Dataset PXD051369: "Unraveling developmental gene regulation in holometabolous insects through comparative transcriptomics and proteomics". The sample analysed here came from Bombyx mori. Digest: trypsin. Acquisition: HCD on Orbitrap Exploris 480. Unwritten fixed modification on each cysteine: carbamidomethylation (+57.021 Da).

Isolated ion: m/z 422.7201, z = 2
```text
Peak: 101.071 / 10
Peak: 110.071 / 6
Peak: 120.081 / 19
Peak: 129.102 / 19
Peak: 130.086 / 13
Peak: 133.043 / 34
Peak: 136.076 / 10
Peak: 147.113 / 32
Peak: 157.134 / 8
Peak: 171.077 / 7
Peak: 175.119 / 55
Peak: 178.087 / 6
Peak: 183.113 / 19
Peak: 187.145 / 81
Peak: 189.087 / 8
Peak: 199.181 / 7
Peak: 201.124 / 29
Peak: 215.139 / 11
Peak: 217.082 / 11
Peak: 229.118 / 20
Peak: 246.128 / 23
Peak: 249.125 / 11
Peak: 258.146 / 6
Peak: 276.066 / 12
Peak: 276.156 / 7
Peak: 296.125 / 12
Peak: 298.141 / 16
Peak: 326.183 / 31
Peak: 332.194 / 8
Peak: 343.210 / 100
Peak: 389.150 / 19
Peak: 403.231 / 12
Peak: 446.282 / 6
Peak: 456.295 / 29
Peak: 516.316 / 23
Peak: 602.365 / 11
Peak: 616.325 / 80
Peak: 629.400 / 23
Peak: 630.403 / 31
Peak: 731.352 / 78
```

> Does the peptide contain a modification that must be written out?
No, there is none to report.

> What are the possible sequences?
1. LDCIPAR | 99%

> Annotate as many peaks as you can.
175.119	y1
343.210	y3
456.295	y4
616.325	y5
731.352	y6
229.118	b2
389.150	b3
326.183	y3-NH3
201.124	a2
276.066	internal DC
133.043	imm(C(cam))